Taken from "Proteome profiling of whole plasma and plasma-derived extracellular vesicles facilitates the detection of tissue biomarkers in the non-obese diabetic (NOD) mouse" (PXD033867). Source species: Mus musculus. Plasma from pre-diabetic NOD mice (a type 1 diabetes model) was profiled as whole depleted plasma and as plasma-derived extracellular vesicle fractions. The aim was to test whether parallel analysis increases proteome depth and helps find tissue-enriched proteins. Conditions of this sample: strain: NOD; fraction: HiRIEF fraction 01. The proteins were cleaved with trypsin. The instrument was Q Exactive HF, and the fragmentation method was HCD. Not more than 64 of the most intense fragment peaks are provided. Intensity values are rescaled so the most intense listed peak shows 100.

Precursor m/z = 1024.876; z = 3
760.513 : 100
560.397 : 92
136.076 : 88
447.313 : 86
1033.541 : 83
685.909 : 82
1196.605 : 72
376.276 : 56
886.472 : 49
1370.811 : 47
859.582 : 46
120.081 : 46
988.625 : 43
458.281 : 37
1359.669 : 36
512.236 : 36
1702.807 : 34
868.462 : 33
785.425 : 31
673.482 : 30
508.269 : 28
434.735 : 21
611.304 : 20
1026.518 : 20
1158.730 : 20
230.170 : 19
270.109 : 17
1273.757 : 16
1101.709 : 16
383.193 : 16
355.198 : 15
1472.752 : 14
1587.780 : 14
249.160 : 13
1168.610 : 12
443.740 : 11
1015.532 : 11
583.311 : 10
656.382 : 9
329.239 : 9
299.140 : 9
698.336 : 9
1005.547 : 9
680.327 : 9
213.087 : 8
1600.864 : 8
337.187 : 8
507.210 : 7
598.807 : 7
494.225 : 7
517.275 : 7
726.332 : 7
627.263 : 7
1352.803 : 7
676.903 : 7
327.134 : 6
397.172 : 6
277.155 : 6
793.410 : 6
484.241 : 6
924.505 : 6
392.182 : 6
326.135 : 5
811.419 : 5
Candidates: {"(tmt)-VEPTETFYYIDDPN(deam)GLEVSIIAK(tmt)": "near certain, 99%"}
Mods: a TMT 6/10/11-plex tag on the N-terminus, deamidation on N14 and a TMT 6/10/11-plex tag on K23
Chemical formula: C136[13C]8H220N26[15N]2O45
Calculated mass: 3071.5996 Da
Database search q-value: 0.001
Source protein: Complement C3 (C3, P01027)
Protein positions: 237-259
Species: Mus musculus
Interpreted peaks: {"F immonium": 120.081, "Y immonium": 136.076, "int(DP)": 213.087, "cleaved tag": 230.170, "int(YI-CO)": 249.160, "int(PN(deam)G)": 270.109, "int(YI)": 277.155, "int(YY-CO)": 299.140, "int(YY)": 327.134, "b1": 329.239, "y1": 376.276, "int(PN(deam)GL)": 383.193, "int(YID)": 392.182, "y2": 447.313, "b2": 458.281, "int(YIDD)": 507.210, "int(PN(deam)GLE)": 512.236, "y3": 560.397, "int(PN(deam)GLEV)": 611.304, "b4": 656.382, "y4": 673.482, "y11-H2O^2+": 676.903, "y11^2+": 685.909, "y5": 760.513, "b5": 785.425, "y6": 859.582, "b6-H2O": 868.462, "b6": 886.472, "y7": 988.625, "a7": 1005.547, "b7-H2O": 1015.532, "b7": 1033.541, "y8": 1101.709, "y9": 1158.730, "a8": 1168.610, "b8": 1196.605, "y10": 1273.757, "y11-H2O": 1352.803, "b9": 1359.669, "y11": 1370.811, "b10": 1472.752, "b11": 1587.780, "y13": 1600.864, "b12": 1702.807}